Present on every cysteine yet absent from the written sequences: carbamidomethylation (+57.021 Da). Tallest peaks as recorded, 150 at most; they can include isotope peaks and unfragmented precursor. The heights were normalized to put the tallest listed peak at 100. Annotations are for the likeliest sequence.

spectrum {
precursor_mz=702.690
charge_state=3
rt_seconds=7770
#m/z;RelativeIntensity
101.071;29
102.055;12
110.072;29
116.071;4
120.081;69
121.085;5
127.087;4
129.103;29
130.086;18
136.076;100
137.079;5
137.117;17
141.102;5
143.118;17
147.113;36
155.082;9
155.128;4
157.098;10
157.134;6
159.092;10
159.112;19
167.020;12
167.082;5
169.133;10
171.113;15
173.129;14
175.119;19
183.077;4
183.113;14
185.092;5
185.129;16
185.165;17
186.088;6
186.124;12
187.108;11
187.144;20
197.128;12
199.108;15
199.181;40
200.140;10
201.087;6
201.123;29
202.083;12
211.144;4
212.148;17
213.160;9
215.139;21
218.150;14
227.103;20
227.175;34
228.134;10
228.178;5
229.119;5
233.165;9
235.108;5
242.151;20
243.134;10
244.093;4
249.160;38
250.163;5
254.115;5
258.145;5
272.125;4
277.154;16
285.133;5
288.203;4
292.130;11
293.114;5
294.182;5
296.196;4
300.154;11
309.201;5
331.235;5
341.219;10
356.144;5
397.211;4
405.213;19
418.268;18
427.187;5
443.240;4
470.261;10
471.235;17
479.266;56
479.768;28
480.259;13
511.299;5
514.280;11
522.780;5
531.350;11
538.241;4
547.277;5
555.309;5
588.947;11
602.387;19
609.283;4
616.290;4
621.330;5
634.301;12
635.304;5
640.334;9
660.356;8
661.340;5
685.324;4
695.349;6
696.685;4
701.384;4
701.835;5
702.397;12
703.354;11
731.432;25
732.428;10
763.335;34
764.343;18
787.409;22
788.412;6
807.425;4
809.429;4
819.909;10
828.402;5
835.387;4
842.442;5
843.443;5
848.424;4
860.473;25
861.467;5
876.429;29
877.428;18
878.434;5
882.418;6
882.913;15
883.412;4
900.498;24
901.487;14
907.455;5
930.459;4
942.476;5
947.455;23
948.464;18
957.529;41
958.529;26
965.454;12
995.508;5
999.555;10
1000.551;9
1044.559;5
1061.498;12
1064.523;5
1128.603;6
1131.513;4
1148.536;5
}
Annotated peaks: y(1) 147.113 | y(2) 218.150 | y(3) 331.235 | y(4) 418.268 | y(5) 531.350 | y(6) 602.387 | y(7) 731.432 | y(8) 860.473 | y(9) 957.529 | y(9) 2+ 479.266 | y(10) 1044.559 | y(10) 2+ 522.780 | b(2) 187.108 | b(4) 471.235 | b(5) 634.301 | b(6) 763.335 | b(7) 876.429 | b(8) 947.455 | b(9) 1061.498 | b(10) 1148.536 | y(1)-H2O 129.103 | y(1)-NH3 130.086 | y(2)-H2O 200.140 | y(2)-NH3 201.123 | y(9)-H2O 2+ 470.261 | b(5)-H2O 616.290 | b(10)-NH3 1131.513 | b(15)-H2O 2+ 835.387 | a(2) 159.112 | a(4) 443.240 | a(7) 848.424 | int(SP-CO) 157.098 | int(IA-CO) 157.134 | int(SP-H2O) 167.082 | int(EA-H2O) 183.077 | int(SP) 185.092 | int(IA) 185.129 | int(AN) 186.088 | int(PE-CO) 199.108 | int(EA) 201.087 | int(NS) 202.083 | int(EI-CO) 215.139 | int(PE) 227.103 | int(EI) 243.134 | int(FH) 285.133 | int(YE) 293.114 | int(PEE) 356.144 | Imm-E 102.055 | Imm-H 110.072 | Imm-F 120.081 | Imm-Y 136.076 | Imm-F isotope 121.085 | Imm-Y isotope 137.079 | y(9) 2+ isotope 479.768 | b(5) isotope 635.304 | y(7) isotope 732.428 | b(6) isotope 764.343 | b(7) isotope 877.428 | b(7) 2nd isotope 878.434 | b(8) isotope 948.464 | y(9) isotope 958.529
Candidates:
#1 SVFHYEIANSPEEAISLAK with an M+1 precursor | fairly confident, 90%
Modifications: none
Monoisotopic mass: 2104.0477 Da
Matched intensity: 54%
Cleavages seen: 16 of 18
Protein match: 14-3-3 protein sigma (SFN, P31947)
Organism: Homo sapiens
Measured neutral mass: 2105.048 Da (M+1 peak)
Residues the ladder does not order: S1-V2, F3-H4

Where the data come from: Sample species: Homo sapiens. Conditions of this sample: material: prostate tissue, formalin-fixed paraffin-embedded; method: Super-SILAC spike-in standard, SAX fractionation, Q Exactive; extract: whole cell protein extract, FASP digest. Acquired with HCD fragmentation.